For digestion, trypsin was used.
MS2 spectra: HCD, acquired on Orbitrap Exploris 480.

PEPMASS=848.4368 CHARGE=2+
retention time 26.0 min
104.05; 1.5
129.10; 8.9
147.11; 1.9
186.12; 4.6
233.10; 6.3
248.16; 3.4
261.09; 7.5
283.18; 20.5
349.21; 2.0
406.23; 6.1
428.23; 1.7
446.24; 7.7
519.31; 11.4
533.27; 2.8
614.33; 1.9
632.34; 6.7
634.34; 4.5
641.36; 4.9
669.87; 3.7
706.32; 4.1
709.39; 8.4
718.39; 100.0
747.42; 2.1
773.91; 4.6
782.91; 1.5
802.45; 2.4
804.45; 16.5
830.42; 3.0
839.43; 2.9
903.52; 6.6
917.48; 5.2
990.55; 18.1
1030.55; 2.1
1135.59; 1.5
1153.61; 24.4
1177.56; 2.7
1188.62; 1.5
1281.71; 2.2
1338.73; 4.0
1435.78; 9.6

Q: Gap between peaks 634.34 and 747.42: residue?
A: The peaks are 113.08 apart, matching leucine or isoleucine (L/I) with residue mass 113.08.

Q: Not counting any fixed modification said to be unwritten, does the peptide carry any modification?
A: No modification to report.

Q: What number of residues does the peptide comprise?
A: 16 residues long.

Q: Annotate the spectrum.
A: 147.11 = y1 +K, 248.16 = y2 +T, 349.21 = y3 +T, 406.23 = y4 +G, 519.31 = y5 +I, 634.34 = y6 +D, 747.42 = y7 +L, 804.45 = y8 +G, 903.52 = y9 +V, 990.55 = y10 +S, 1153.61 = y11 +Y, 1281.71 = y12 +K, 641.36 = y12^2, 1338.73 = y13 +G, 669.87 = y13^2, 1435.78 = y14 +P, 718.39 = y14^2, 782.91 = y15^2 +E, 261.09 = b2 +ME, 706.32 = b6, 1177.56 = b11, 129.10 = y1-H2O, 1135.59 = y11-H2O, 709.39 = y14-H2O^2, 773.91 = y15-H2O^2, 233.10 = a2, 839.43 = parent-H2O^2, 186.12 = internal GK, 283.18 = internal PGK, 446.24 = internal PGKY, 533.27 = internal PGKYS, 632.34 = internal PGKYSV, 104.05 = imm M

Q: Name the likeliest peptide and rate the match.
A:
1) MEPGKYSVGLDIGTTK [0.99]

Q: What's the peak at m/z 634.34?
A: The signal at m/z 634.34 corresponds to y6, namely the last 6 residues (DIGTTK), charge 1+.

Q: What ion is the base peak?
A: At m/z 718.39: y14^2, corresponding to the last 14 residues (PGKYSVGLDIGTTK), charge 2+.